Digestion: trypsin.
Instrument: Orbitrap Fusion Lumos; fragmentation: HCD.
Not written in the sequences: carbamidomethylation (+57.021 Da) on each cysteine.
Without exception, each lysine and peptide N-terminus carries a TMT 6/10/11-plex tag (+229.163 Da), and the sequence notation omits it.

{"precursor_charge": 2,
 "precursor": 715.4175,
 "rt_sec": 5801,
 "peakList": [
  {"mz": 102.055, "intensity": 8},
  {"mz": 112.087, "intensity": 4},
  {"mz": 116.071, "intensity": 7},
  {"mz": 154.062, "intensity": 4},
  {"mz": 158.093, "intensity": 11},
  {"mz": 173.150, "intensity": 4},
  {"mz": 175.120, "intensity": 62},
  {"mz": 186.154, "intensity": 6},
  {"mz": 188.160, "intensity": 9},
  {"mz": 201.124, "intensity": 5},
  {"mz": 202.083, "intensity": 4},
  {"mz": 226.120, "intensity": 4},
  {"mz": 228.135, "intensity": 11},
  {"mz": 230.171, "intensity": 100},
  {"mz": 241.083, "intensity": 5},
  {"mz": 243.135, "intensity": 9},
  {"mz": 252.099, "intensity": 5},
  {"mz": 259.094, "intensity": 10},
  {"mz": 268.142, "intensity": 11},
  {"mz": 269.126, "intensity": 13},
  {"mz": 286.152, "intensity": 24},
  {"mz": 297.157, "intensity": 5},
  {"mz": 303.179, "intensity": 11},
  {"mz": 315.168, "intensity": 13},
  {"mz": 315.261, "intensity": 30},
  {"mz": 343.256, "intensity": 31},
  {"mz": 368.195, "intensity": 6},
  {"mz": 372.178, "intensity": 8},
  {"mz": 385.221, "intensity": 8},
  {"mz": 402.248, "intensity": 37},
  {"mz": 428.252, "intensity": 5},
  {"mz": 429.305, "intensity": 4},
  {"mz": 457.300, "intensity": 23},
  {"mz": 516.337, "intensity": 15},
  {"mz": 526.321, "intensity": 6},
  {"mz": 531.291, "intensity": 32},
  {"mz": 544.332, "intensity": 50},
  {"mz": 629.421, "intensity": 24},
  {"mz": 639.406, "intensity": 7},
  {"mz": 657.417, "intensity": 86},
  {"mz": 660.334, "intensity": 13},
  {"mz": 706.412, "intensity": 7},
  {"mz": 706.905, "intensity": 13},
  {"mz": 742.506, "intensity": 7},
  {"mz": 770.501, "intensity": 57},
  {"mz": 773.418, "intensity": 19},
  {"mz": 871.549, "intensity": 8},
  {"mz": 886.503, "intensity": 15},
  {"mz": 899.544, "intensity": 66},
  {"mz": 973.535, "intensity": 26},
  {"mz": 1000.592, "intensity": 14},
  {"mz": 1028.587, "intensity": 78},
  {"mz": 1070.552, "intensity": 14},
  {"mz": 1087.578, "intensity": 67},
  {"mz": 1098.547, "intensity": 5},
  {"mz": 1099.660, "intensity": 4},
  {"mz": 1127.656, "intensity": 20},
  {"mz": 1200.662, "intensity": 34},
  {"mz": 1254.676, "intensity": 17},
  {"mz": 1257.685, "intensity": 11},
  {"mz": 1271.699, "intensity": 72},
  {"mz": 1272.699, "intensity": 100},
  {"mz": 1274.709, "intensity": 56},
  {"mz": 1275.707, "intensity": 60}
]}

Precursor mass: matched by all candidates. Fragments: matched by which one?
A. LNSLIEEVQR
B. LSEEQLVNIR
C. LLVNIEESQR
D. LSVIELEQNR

Best fit: A
Matched b and y fragment ions: 17 for A, 5 for B, 5 for C and 3 for D.

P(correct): 0.99
Assignments:
* 102.055 = Imm-E
* 112.087 = Imm-R-NH3
* 158.093 = y1-NH3
* 175.120 = y1
* 201.124 = internal SL
* 202.083 = internal NS
* 228.135 = internal VQ
* 230.171 = intact tag
* 241.083 = internal EE-H2O
* 243.135 = internal IE
* 259.094 = internal EE
* 286.152 = y2-NH3
* 297.157 = internal NSL-H2O
* 303.179 = y2
* 315.168 = internal NSL
* 315.261 = a1
* 343.256 = b1
* 372.178 = internal IEE
* 385.221 = y3-NH3
* 402.248 = y3
* 428.252 = internal NSLI
* 429.305 = a2
* 457.300 = b2
* 516.337 = a3
* 526.321 = b3-H2O
* 531.291 = y4
* 544.332 = b3
* 629.421 = a4
* 639.406 = b4-H2O
* 657.417 = b4
* 660.334 = y5
* 706.412 = precursor-H2O 2+
* 706.905 = precursor-NH3 2+
* 742.506 = a5
* 770.501 = b5
* 773.418 = y6
* 871.549 = a6
* 886.503 = y7
* 899.544 = b6
* 973.535 = y8
* 1000.592 = a7
* 1028.587 = b7
* 1070.552 = y9-NH3
* 1087.578 = y9
* 1099.660 = a8
* 1127.656 = b8